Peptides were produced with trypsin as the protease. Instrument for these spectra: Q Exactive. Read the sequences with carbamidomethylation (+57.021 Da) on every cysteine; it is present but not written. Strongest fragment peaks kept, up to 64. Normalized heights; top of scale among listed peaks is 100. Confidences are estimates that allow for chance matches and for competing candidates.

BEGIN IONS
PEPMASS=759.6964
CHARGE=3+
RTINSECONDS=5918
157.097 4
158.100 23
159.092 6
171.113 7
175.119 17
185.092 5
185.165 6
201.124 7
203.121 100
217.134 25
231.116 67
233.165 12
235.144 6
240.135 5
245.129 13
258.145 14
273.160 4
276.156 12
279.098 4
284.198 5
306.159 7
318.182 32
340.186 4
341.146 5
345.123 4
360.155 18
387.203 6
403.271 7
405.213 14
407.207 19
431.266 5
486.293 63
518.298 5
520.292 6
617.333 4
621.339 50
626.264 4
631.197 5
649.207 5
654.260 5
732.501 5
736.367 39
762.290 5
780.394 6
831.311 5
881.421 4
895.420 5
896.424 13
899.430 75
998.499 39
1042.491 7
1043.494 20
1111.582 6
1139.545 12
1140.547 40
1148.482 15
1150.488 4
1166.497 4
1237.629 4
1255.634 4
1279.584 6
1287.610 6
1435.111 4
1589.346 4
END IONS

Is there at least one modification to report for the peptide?
None.

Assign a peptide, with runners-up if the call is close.
LGFISPSCCGSLVYDTLTMR
Estimated probability: 99%

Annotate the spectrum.
171.113 = b2, 175.119 = y1, 240.135 = internal GSL-H2O, 258.145 = internal GSL, 306.159 = y2, 318.182 = b3, 345.123 = internal PSC, 403.271 = a4, 405.213 = internal GFIS, 407.207 = y3, 431.266 = b4, 518.298 = b5, 520.292 = y4, 621.339 = y5, 649.207 = internal PSCCGS, 736.367 = y6, 881.421 = y7-H2O, 899.430 = y7, 998.499 = y8, 1111.582 = y9, 1148.482 = b11-H2O, 1166.497 = b11, 1237.629 = y11-H2O, 1255.634 = y11, 1279.584 = b12
Probably co-isolated: MVFPFDYMPIEK (2+), giving 231.116 = b2, 276.156 = y2, 486.293 = y4, 617.333 = y5, 780.394 = y6, 895.420 = y7, 1042.491 = y8, 1139.545 = y9